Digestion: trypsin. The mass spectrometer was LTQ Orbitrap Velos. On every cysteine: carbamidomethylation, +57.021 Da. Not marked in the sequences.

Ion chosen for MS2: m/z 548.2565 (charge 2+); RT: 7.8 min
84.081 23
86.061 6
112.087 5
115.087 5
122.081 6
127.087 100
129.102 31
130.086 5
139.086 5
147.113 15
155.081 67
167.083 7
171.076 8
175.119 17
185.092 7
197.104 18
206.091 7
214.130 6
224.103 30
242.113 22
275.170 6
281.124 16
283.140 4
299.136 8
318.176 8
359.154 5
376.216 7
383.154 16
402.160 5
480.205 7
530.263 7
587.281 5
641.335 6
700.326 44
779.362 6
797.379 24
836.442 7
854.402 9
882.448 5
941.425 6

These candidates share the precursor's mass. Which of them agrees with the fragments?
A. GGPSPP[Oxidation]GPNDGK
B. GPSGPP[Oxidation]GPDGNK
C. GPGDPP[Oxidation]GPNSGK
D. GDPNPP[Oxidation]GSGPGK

Best fit: B

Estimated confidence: 0.90
Ions assigned:
ion	m/z
a2	127.087
b2	155.081
y7	700.326
y1-H2O	129.102
b3-H2O	224.103
y8	797.379
immonium K-NH3	84.081
b3	242.113
internal P[Oxidation]GPD	383.154
b4-H2O	281.124
y1	147.113
y9	854.402
y3	318.176
b4	299.136
internal P[Oxidation]G	171.076
internal PS	185.092
internal PP[Oxidation]GPD	480.205
internal PS-H2O	167.083
y5	530.263
y8-H2O	779.362
y10	941.425
y1-NH3	130.086
y6	587.281